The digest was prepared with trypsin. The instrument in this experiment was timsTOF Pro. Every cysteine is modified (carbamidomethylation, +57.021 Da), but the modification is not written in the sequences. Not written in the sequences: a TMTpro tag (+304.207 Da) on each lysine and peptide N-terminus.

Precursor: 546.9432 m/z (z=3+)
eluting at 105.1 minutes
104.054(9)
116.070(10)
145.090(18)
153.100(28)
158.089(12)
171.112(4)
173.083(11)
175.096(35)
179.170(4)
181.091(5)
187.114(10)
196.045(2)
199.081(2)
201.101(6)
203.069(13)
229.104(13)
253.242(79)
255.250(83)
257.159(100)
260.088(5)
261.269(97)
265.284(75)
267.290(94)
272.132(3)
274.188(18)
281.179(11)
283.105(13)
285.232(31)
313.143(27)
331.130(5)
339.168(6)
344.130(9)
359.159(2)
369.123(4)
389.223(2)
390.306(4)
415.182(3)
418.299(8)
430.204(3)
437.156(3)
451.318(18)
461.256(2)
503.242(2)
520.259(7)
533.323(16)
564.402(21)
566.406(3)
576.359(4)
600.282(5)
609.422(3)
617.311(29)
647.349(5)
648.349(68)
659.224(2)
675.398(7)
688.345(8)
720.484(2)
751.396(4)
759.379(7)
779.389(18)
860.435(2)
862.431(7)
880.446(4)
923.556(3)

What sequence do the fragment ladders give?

For precursor m/z 546.9432 and charge 3+: neutral mass 1637.808 Da.

Stepping through the y ions from the C-terminus, beginning from water plus a proton (19.018):
y2 274.188: +255.170 = a gap that may be R + V (this step gives no order)
y4 520.259: +246.071 = a gap that may be D + M (this step gives no order)
y5 617.311: +97.052 = P
y6 688.345: +71.034 = A
y7 759.379: +71.034 = A
y8 860.435: +101.056 = T
From the last y ion up to MH+: 778.38 = an unassigned stretch

For the b series, read from the N-terminus and start from a proton (1.007):
b1 418.299: +417.292 = L/I with the terminal +304.21
b2 533.323: +115.024 = D
b3 648.349: +115.026 = D
b4 779.389: +131.040 = M
b5 880.446: +101.057 = T

Reading, N- to C-terminus: LDDMTAAP<gap 246.071><gap 255.170> (unresolved stretches are given as masses). I and L are not distinguished.

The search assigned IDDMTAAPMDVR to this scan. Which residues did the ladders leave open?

MD weighs 246.067, for the gap of 246.071.
VR weighs 255.170, for the gap of 255.170.
Total: 1637.808 Da calculated, 1637.808 Da from the precursor.

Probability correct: 0.99
Peak identities: 104.05 -> imm. M; 257.16 -> y2-NH3; 274.19 -> y2; 344.13 -> int. PMD; 390.31 -> a1; 418.30 -> b1; 520.26 -> y4; 533.32 -> b2; 600.28 -> y5-NH3; 617.31 -> y5; 648.35 -> b3; 688.35 -> y6; 751.40 -> a4; 759.38 -> y7; 779.39 -> b4; 860.44 -> y8; 862.43 -> b5-H2O; 880.45 -> b5